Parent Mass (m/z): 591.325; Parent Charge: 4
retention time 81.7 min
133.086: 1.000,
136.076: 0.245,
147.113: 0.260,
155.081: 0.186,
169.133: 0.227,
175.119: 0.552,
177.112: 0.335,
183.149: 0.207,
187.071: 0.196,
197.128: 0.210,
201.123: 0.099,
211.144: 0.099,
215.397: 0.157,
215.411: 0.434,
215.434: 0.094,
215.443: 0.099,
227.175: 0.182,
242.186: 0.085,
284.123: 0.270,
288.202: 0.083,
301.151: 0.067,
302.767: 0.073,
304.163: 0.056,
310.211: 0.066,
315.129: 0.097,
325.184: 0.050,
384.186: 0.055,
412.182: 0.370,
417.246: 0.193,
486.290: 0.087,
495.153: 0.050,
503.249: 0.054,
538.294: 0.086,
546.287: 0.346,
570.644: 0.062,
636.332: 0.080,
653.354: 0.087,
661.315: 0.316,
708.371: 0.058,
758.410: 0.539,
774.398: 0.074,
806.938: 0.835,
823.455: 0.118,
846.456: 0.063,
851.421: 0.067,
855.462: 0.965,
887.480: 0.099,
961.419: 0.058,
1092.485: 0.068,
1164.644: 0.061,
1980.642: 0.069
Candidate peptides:
- LKPGEQPPPLRFDILDEIER | confident, 99%
PTMs: none
Explained intensity: 59%
Backbone bonds with an ion: 11 of 19
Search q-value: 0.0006
Annotation:
mz,ion
855.462,y14++
806.938,y13++
175.119,y1
758.410,y12++
412.182,int. PGEQ
546.287,y4
661.315,y5
284.123,int. PGE
183.149,int. PL-CO
187.071,int. GE
417.246,y3
155.081,int. PG
227.175,int. IL
211.144,int. PL
887.480,y7
315.129,int. GEQ
653.354,b6
538.294,y13+++
242.186,b2
636.332,b6-NH3
774.398,y6
846.456,y14-H2O++
570.644,y14+++
304.163,y2

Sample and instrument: Proteolysis: trypsin. The experiment used Q Exactive as its mass spectrometer.